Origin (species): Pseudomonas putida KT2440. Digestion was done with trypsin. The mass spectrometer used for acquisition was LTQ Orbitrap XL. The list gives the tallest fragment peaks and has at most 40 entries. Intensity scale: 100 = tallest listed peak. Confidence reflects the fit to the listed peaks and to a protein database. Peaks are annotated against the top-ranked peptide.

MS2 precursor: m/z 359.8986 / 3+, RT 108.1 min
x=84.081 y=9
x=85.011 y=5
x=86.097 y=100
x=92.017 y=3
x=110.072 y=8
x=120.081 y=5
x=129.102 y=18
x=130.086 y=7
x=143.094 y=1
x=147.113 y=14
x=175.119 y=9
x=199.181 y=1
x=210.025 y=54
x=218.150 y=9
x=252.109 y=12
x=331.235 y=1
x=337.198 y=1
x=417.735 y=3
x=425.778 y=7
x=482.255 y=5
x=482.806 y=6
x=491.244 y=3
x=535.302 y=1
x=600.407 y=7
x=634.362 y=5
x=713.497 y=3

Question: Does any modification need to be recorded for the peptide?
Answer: No, there is none to report.

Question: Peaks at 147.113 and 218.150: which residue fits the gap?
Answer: gap=71.037; residue=alanine (A); residue mass=71.037

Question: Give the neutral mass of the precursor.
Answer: That works out to 1076.674 Da: (m/z − 1.00728) × 3.

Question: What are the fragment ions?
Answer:
147.113 → y(1)
218.150 → y(2)
331.235 → y(3)
600.407 → y(6)
713.497 → y(7)
425.778 → y(8)++
482.806 → y(10)++
535.302 → b(6)
129.102 → y(1)-H2O
130.086 → y(1)-NH3
252.109 → internal GGH
84.081 → K-NH3 immonium
86.097 → L/I immonium
110.072 → H immonium

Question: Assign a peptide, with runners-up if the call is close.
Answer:
1) LGGHLGLVIAK (confident)

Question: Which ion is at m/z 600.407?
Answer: The m/z 600.407 peak is y(6), meaning the last 6 residues (GLVIAK), charge 1+.

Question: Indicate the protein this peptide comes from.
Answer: histidine kinase (PP_4824, Q88DK1), residues 584 to 594.

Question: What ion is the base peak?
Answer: The signal at m/z 86.097 corresponds to L/I immonium, namely the immonium ion of leucine or isoleucine.

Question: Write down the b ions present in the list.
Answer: b6.